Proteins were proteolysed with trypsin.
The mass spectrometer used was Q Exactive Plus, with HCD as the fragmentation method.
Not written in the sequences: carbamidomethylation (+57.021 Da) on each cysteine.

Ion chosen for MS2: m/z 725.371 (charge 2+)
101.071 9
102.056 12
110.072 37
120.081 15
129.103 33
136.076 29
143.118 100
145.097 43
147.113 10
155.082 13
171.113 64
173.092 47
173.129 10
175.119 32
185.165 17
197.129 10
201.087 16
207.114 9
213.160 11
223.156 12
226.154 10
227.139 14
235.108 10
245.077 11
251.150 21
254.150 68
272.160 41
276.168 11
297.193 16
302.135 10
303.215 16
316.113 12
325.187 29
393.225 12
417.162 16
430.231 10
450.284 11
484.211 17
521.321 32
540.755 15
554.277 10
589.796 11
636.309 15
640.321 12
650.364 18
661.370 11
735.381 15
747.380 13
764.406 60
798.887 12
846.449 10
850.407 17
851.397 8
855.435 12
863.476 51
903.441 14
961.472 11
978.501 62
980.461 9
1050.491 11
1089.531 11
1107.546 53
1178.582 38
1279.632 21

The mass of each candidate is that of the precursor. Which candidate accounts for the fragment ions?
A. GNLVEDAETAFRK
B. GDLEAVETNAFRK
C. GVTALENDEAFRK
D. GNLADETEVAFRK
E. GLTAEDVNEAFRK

Which one? E, GLTAEDVNEAFRK. b and y ions matched: 4 for A, 4 for B, 5 for C, 4 for D and 16 for E.

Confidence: almost certain
Peak labels:
m/z 143.118: a2
m/z 254.150: b3-H2O
m/z 171.113: b2
m/z 978.501: y8
m/z 764.406: y6
m/z 1107.546: y9
m/z 863.476: y7
m/z 173.092: int(TA)
m/z 145.097: int(TA-CO)
m/z 272.160: b3
m/z 1178.582: y10
m/z 129.103: y1-H2O
m/z 521.321: y4
m/z 325.187: b4-H2O
m/z 1279.632: y11
m/z 650.364: y5
m/z 417.162: int(TAED)
m/z 303.215: y2
m/z 201.087: int(AE)
m/z 120.081: imm. F
m/z 155.082: int(TA-H2O)
m/z 747.380: y6-NH3
m/z 102.056: imm. E
m/z 316.113: int(AED)
m/z 640.321: y11^2
m/z 245.077: int(ED)
m/z 450.284: y3
m/z 589.796: y10^2
m/z 961.472: y8-NH3
m/z 1089.531: y9-H2O
m/z 554.277: y9^2
m/z 846.449: y7-NH3
m/z 302.135: int(TAE)
m/z 147.113: y1